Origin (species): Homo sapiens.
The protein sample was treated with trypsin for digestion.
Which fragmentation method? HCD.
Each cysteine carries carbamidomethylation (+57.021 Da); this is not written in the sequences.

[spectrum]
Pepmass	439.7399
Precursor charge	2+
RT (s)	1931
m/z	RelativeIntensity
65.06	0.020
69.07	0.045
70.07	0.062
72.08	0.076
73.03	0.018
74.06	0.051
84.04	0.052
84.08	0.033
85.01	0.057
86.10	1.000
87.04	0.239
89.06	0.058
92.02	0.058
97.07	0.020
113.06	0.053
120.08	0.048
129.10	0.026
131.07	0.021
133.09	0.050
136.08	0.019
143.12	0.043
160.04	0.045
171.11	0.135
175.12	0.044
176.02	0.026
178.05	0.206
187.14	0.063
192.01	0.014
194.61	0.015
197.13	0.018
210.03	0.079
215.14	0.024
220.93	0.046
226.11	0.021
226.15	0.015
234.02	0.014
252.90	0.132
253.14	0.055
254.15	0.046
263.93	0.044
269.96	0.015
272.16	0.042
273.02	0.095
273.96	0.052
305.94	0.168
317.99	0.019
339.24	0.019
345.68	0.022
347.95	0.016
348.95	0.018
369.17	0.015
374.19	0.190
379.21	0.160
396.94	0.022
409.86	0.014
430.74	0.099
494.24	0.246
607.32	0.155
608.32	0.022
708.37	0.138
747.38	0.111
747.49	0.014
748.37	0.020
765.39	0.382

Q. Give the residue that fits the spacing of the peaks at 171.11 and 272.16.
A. The gap equals 101.05 and corresponds to threonine (T), which has a residue mass of 101.05.

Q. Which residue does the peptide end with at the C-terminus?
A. That is arginine (R).

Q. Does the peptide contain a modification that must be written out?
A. Modifications to report: none.

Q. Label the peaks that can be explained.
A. 175.12 y1; 379.21 y3; 494.24 y4; 607.32 y5; 708.37 y6; 765.39 y7; 171.11 b2; 272.16 b3; 345.68 y6-18(2+); 747.38 y7-18; 374.19 y7-18(2+); 254.15 b3-18; 143.12 a2; 430.74 precursor-18(2+); 187.14 int. TL-28; 197.13 int. TL-18; 215.14 int. TL; 74.06 immonium T; 86.10 immonium L/I; 120.08 immonium F

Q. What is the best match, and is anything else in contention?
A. {"IGTLDGFR": "99%"}

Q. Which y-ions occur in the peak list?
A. y1, y3, y4, y5, y6 and y7.

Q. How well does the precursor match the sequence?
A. The computed m/z is 439.7402; the error is therefore -0.6 ppm.